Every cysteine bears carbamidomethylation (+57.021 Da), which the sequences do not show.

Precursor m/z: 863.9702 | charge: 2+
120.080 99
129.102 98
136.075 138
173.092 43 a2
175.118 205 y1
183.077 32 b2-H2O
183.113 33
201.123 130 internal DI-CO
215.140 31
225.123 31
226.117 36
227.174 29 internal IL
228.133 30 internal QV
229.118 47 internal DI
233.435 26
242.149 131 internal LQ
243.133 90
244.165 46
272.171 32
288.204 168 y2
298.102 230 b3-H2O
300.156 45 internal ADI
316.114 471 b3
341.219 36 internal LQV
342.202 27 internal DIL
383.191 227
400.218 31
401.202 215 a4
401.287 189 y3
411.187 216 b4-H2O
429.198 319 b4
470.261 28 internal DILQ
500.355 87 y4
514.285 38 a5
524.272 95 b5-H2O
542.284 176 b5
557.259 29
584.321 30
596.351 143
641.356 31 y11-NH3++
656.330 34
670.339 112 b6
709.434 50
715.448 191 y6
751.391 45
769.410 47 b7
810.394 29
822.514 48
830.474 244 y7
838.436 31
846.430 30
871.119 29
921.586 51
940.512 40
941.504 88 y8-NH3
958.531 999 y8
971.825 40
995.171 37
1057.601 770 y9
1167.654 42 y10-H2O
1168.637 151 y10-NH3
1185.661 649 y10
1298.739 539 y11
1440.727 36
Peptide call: EADILQVQDSQVLIR - 0.99
Mods: none; Formula: C74H127N21O26; Calculated monoisotopic mass: 1725.9261 Da; Error: -0.2 ppm; Matched intensity: 81%; Cleavages seen: 11 of 14; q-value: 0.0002; Observed mass: 1725.926 Da; Residues the ladder does not order: E1-D3, S10-Q11

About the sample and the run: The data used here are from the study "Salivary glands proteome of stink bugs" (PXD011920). Experimental condition: material: salivary glands (mature females); extract: soluble protein, trypsin digest. Peptides were produced with trypsin as the protease. Spectrometer: Q Exactive Plus.